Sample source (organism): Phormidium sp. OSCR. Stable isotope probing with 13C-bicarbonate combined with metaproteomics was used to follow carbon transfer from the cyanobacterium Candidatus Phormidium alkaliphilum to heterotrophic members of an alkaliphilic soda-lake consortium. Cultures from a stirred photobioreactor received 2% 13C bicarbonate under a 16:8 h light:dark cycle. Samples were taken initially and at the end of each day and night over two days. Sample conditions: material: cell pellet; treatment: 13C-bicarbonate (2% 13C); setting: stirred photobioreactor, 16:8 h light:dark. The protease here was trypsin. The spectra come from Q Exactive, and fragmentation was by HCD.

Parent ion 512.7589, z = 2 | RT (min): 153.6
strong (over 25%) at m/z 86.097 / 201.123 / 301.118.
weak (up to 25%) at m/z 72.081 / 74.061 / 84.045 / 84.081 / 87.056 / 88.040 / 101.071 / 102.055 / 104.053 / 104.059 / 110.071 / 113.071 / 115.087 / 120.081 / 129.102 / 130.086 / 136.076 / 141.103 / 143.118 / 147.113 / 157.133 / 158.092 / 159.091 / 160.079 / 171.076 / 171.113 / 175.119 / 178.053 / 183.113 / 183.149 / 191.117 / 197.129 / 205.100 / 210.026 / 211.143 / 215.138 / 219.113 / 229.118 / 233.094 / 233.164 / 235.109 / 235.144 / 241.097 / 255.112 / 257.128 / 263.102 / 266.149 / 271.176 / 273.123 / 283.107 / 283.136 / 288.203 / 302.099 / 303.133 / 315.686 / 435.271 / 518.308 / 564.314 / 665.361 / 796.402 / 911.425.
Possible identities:
* LDMTEFIR (99%)
Elemental formula: C45H73N11O14S
Calculated mass: 1023.5059 Da
Error: -2.6 ppm
Share of listed intensity explained: 54%
Cleavages seen: 7 of 7
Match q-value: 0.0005
Peptide ends: one end was not made by the enzyme
Stretches of unproven order: none
Identified fragments: imm. T 74.061, imm. E-H2O 84.045, imm. L/I 86.097, imm. D 88.040, imm. E 102.055, imm. M 104.053, imm. F 120.081, y1-NH3 158.092, y1 175.119, a2 201.123, int MT-CO 205.100, b2 229.118, int MT 233.094, y2-NH3 271.176, y2 288.203, y3 435.271, y4 564.314, y5 665.361, y6 796.402, y7 911.425